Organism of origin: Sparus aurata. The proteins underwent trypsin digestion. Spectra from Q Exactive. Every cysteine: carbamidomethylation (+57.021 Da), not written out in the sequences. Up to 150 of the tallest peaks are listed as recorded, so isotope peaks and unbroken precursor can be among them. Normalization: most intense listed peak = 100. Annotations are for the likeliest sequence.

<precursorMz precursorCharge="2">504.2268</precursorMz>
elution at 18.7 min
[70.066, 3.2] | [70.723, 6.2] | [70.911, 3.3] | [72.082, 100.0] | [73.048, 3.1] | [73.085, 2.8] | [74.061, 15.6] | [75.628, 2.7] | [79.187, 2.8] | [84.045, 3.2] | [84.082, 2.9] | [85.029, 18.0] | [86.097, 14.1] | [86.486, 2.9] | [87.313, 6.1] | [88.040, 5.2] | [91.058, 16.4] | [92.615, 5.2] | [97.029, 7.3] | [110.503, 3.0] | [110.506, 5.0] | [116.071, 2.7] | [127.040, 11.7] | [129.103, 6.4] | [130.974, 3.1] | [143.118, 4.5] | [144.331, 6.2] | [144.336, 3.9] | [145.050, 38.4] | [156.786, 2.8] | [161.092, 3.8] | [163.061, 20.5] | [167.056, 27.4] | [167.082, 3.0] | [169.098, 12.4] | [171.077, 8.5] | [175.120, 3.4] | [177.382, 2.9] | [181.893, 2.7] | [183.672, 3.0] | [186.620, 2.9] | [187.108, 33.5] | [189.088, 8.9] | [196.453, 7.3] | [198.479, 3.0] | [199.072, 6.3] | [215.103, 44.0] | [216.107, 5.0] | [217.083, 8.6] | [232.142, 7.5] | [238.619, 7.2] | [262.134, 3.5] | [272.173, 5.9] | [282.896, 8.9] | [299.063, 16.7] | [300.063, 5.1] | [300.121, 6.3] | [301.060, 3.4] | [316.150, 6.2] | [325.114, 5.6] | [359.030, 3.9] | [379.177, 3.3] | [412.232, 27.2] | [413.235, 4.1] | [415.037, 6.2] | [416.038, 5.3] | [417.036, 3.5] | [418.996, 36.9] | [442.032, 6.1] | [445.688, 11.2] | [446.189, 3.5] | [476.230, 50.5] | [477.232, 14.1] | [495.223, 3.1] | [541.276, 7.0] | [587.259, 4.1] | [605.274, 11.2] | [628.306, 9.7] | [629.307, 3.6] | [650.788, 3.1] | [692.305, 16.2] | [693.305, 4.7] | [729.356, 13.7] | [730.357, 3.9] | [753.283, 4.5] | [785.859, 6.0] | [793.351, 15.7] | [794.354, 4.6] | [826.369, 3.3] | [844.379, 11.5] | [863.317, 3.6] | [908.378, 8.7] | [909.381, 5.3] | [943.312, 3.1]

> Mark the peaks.
mz,ion
175.120,y1 +R
232.142,y2 +G
379.177,y3 +M(ox)
476.230,y4 +P
238.619,y4 2+
605.274,y5 +E
692.305,y6 +S
793.351,y7 +T
908.378,y8 +D
215.103,b2 +VD
316.150,b3 +T
412.232,y4-CH4SO
541.276,y5-CH4SO
587.259,y5-H2O
628.306,y6-CH4SO
729.356,y7-CH4SO
844.379,y8-CH4SO
445.688,y8-H2O 2+
187.108,a2
495.223,precursor-H2O 2+
70.066,Imm-P
72.082,Imm-V
74.061,Imm-T
84.045,Imm-E-H2O
88.040,Imm-D
73.085,Imm-V isotope
216.107,b2 isotope
413.235,y4-CH4SO isotope
446.189,y8-H2O 2+ isotope
477.232,y4 isotope
629.307,y6-CH4SO isotope
693.305,y6 isotope
730.357,y7-CH4SO isotope
794.354,y7 isotope
909.381,y8 isotope

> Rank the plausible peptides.
VDTSEPM(ox)GR, very strong

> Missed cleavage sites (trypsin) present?
It has none.

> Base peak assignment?
For m/z 72.082, the assignment is Imm-V: the immonium ion of valine.